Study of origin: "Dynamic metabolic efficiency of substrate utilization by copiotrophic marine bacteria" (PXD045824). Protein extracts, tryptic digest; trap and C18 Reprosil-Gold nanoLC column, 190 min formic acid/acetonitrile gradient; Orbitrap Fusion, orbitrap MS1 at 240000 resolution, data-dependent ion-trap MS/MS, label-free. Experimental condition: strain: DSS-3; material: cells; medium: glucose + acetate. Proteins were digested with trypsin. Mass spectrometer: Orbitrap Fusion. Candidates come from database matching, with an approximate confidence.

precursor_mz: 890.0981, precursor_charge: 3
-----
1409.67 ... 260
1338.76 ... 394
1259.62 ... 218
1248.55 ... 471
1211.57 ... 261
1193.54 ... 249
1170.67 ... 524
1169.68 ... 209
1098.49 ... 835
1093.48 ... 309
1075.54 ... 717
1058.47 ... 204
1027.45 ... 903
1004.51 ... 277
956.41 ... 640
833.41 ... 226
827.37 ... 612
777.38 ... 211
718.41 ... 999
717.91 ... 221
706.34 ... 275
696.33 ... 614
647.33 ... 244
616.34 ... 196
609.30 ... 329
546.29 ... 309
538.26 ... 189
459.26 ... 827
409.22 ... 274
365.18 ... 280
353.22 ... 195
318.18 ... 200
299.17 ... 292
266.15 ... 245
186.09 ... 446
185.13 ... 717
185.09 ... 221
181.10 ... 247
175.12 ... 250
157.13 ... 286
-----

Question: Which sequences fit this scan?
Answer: ANLADKYDLAPSPTLAAEMSAEYAR
Match confidence: very high

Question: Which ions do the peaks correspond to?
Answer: 157.13 internal-LA-CO, 175.12 y1, 185.09 internal-PS, 185.13 internal-LA, 186.09 b2, 299.17 b3, 409.22 y3, 538.26 y4, 609.30 y5, 696.33 y6, 827.37 y7, 956.41 y8, 1004.51 b9, 1027.45 y9, 1075.54 b10, 1098.49 y10, 1211.57 y11, 1259.62 b12, 1409.67 y13

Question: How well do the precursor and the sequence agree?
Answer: Calculated m/z: 890.1023; error: -4.7 ppm.